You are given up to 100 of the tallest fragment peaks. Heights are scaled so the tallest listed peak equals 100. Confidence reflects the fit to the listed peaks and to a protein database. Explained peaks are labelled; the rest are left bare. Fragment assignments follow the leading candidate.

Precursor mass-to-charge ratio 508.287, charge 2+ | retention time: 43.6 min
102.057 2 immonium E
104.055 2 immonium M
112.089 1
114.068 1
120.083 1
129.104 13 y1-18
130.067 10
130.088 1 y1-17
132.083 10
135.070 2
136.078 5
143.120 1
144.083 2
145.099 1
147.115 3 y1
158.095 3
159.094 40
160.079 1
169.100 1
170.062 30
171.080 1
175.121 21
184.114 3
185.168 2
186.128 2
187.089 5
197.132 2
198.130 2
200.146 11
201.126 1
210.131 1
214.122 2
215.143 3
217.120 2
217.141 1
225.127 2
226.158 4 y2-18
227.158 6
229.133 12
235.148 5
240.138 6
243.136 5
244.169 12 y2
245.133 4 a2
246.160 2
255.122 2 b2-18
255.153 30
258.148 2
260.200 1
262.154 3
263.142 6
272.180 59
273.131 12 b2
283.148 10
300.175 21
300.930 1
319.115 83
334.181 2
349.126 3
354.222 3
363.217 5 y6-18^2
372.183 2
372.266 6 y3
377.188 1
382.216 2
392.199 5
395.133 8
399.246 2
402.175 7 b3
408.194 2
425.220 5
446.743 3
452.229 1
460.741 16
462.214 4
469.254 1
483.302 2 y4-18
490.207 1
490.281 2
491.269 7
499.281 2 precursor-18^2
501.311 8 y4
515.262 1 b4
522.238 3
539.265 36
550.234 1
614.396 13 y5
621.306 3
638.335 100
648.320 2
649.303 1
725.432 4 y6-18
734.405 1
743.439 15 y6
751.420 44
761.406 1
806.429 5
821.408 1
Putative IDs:
* (+27.99)-MIEIEKPK, 0.30

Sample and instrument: Experimental condition: material: bacterial cells; medium: meat simulation medium; time: exponential growth phase. The protease here was trypsin. Spectra were recorded on Q Exactive HF-X using HCD fragmentation.